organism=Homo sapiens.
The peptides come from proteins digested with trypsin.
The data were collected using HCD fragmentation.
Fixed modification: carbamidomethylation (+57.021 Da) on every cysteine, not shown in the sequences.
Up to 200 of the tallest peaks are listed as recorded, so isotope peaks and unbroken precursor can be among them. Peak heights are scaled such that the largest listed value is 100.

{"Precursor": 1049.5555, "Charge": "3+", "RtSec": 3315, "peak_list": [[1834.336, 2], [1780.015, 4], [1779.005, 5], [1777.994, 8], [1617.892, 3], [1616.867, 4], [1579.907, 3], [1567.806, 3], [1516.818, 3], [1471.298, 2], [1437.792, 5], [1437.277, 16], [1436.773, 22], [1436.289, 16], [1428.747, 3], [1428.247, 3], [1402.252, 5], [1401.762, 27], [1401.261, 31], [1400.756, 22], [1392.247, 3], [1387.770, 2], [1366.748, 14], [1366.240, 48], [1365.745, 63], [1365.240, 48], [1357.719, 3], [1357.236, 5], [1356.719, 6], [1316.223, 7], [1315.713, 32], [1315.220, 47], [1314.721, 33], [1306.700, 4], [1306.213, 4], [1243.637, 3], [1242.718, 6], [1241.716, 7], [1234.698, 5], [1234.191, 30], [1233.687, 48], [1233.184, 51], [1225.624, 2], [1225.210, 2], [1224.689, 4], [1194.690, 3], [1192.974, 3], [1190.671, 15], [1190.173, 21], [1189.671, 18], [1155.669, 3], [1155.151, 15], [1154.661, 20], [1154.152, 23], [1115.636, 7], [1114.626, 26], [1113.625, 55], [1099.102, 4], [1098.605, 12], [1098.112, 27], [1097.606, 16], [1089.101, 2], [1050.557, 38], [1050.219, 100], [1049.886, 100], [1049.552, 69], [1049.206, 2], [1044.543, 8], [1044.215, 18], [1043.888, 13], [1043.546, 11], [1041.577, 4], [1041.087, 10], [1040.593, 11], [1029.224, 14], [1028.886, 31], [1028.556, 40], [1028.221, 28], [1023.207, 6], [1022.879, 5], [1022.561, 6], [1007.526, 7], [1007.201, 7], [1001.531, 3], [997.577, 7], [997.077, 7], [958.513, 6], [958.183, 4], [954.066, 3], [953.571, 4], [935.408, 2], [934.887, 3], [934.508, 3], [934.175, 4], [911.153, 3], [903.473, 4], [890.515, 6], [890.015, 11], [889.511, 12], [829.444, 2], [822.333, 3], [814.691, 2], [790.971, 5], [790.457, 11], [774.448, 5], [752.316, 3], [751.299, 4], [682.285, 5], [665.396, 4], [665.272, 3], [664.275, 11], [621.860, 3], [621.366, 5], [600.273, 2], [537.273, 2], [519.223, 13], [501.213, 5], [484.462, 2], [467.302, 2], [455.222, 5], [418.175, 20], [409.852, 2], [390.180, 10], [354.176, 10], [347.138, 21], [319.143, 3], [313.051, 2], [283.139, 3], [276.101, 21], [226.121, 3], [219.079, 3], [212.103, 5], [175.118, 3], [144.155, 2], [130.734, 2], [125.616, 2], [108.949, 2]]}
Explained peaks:
y1 175.118
y7 774.448
y10 1113.625
y11 1241.716
y11++ 621.366
y14 1579.907
y14++ 790.457
y16 1777.994
y16++ 889.511
y17++ 953.571
y18++ 997.077
y19++ 1040.593
y20++ 1097.606
y21++ 1154.152
y22++ 1189.671
y23++ 1233.184
y24++ 1314.721
y25++ 1365.240
y26++ 1400.756
y27++ 1436.289
b3 276.101
b4 347.138
b5 418.175
b6 519.223
b7 682.285
y11-NH3 1224.689
y20-NH3++ 1089.101
y24-NH3++ 1306.213
y25-NH3++ 1356.719
y26-NH3++ 1392.247
b3-CH4SO 212.103
b4-CH4SO 283.139
b5-CH4SO 354.176
b6-CH4SO 455.222
b6-H2O 501.213
b7-H2O 664.275
b8-H2O 751.299
b9-H2O 822.333
a4 319.143
a5 390.180
precursor-CH4SO+++ 1028.221
precursor-H2O+++ 1043.546
precursor+++ 1049.552
internal AM[+15.9949] 219.079
internal PTPQLK 665.396
y16++ 13C 890.015
y16++ 13C2 890.515
y17++ 13C 954.066
y18++ 13C 997.577
precursor-CH4SO+++ 13C 1028.556
precursor-CH4SO+++ 13C2 1028.886
precursor-CH4SO+++ 13C3 1029.224
y19++ 13C 1041.087
precursor-H2O+++ 13C 1043.888
precursor-H2O+++ 13C2 1044.215
precursor-H2O+++ 13C3 1044.543
precursor+++ 13C 1049.886
precursor+++ 13C2 1050.219
precursor+++ 13C3 1050.557
y20++ 13C 1098.112
y20++ 13C2 1098.605
y20++ 13C3 1099.102
y10 13C 1114.626
y10 13C2 1115.636
y21++ 13C 1154.661
y22++ 13C 1190.173
y22++ 13C2 1190.671
y23++ 13C 1233.687
y23++ 13C2 1234.191
y23++ 13C3 1234.698
y11 13C 1242.718
y24++ 13C 1315.220
y24++ 13C2 1315.713
y24++ 13C3 1316.223
y25++ 13C 1365.745
y25++ 13C2 1366.240
y25++ 13C3 1366.748
y26++ 13C 1401.261
y26++ 13C2 1401.762
y26++ 13C3 1402.252
y16 13C 1779.005
y16 13C2 1780.015
ID: GAM[+15.9949]AATYSALNSSKPTPQLKPIESSILAQR (99%)
Modified residues: oxidation on M3 | Molecular formula: C136H228N38O45S | Calculated mass: 3145.6441 Da | Bond coverage: 17 of 29 | Protein: Ribosomal protein S6 kinase alpha-1 (RPS6KA1, Q15418) | Position in protein: 696-725